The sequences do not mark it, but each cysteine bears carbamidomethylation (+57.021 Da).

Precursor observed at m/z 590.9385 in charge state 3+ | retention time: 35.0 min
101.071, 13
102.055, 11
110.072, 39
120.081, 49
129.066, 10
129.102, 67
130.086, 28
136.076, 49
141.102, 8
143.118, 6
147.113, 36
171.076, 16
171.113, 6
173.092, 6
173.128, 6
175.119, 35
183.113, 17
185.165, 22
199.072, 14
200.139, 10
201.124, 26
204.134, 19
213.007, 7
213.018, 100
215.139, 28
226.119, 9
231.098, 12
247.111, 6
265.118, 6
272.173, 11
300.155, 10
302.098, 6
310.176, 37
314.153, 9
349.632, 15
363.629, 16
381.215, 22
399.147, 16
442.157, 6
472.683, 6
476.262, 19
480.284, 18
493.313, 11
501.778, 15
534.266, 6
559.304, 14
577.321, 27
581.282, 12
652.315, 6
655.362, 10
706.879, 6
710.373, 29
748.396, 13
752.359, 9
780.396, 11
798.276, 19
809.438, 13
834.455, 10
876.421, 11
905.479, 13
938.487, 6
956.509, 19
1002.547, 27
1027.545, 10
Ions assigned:
a1: 101.071
immonium E: 102.055
immonium H: 110.072
immonium F: 120.081
y1-H2O: 129.102
y1-NH3: 130.086
immonium Y: 136.076
y1: 147.113
b2-NH3: 199.072
int. EVA: 300.155
y2: 310.176
b6-H2O++: 363.629
y3: 381.215
b7-H2O++: 399.147
b4-H2O: 442.157
b8-H2O++: 472.683
y4: 480.284
y6: 710.373
b7-NH3: 798.276
y7: 809.438
y8: 956.509
y9: 1027.545
ID: QSEDM(ox)HAFVTEVAYK
Probability correct: 99%
Precursor error: +0.3 ppm | Bonds covered: 8 of 14 | Organism: Homo sapiens

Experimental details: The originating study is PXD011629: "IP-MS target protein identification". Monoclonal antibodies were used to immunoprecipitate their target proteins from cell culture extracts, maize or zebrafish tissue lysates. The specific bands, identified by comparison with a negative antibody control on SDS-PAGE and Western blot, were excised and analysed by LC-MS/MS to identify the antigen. Antibody cross-linked to CNBr-activated Sepharose 4B, pull-down from membrane or nuclear extracts; target band excised from Coomassie-stained SDS-PAGE, in-gel digested; LC-MS/MS on Q Exactive or LTQ Orbitrap Velos. The sample: material: SDS-PAGE gel band of immunoprecipitate; treatment: immunoprecipitation with monoclonal antibody; extract: antibody pull-down, in-gel digest. The protein sample was treated with trypsin for digestion. Fragmentation was done with HCD.